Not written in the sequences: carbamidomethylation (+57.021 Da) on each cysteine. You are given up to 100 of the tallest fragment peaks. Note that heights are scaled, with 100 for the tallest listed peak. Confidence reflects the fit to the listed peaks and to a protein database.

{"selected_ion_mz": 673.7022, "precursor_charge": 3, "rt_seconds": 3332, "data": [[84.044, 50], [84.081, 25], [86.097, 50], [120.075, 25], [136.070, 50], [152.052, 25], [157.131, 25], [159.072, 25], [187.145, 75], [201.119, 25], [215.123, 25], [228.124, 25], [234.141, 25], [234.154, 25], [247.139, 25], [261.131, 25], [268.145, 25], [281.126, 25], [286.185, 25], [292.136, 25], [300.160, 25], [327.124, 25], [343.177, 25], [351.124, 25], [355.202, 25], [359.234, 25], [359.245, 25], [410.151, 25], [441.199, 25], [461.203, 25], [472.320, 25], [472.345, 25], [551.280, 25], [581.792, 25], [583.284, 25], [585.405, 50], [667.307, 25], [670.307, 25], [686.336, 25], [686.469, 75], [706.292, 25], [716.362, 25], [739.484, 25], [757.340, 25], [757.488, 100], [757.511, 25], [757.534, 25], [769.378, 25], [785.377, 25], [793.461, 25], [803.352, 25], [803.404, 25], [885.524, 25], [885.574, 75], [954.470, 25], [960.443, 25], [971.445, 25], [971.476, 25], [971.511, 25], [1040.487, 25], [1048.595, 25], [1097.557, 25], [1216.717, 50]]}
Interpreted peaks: 84.044 (immonium Q-NH3), 86.097 (immonium L/I), 187.145 (a2), 359.245 (y3), 472.320 (y4), 585.405 (y5), 686.469 (y6), 716.362 (b8), 739.484 (y7-H2O), 757.488 (y7), 785.377 (b9-H2O), 803.404 (b9), 954.470 (b11-NH3), 971.476 (b11), 1048.595 (y9), 1216.717 (y11)
Sequence: TLAGGTTNSPAYQATLLALR - good
Modifications: none | Explained intensity: 35% | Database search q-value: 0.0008 | Neutral mass: 2018.085 Da

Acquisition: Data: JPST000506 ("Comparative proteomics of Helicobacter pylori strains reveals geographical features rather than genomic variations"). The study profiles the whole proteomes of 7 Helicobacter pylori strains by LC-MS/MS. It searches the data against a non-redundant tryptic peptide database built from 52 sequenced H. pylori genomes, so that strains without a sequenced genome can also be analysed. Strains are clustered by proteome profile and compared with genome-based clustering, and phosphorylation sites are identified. Sample conditions: organism: Helicobacter pylori. Digestion was done with trypsin.